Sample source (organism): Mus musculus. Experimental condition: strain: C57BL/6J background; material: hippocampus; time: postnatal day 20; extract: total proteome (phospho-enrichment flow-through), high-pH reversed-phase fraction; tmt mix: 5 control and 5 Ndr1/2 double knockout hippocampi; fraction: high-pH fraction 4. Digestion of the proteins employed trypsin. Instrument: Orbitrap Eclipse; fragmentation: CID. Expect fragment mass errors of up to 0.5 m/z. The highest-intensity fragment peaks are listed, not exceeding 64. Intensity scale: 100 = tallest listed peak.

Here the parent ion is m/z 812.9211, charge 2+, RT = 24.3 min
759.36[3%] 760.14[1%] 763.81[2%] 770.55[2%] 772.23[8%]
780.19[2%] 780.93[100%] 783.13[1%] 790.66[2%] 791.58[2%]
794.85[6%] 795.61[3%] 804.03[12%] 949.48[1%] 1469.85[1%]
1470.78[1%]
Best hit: [TMT6plex]-M[Oxidation]NGQASGTEQK[TMT6plex] (60%)
Peak labels:
m/z 804.03: precursor-H2O++
m/z 791.58: y5